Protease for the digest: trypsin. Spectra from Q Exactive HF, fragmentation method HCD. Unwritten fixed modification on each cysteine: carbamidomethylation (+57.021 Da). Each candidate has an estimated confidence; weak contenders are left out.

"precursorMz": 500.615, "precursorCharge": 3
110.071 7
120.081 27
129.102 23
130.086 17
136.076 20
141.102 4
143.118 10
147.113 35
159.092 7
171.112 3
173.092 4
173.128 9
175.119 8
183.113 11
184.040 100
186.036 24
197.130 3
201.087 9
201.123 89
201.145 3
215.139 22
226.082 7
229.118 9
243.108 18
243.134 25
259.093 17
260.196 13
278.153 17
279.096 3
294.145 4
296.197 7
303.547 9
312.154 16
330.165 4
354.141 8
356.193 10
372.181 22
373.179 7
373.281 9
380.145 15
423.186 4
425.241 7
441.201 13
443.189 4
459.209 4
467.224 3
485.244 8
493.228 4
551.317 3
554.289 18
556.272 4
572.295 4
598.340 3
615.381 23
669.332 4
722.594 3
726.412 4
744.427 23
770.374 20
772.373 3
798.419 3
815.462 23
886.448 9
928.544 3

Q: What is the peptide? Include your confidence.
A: {"LEELSLAENQLLK": "almost certain, 98%"}

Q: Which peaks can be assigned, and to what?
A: 129.102 (y1-H2O) | 130.086 (y1-NH3) | 147.113 (y1) | 215.139 (a2) | 243.134 (b2) | 260.196 (y2) | 312.154 (int. ELS-H2O) | 330.165 (int. ELS) | 356.193 (int. NQL) | 372.181 (b3) | 373.281 (y3) | 443.189 (int. AENQ) | 459.209 (int. EELS) | 554.289 (b5-H2O) | 572.295 (b5) | 615.381 (y5) | 726.412 (y6-H2O) | 744.427 (y6) | 815.462 (y7) | 928.544 (y8)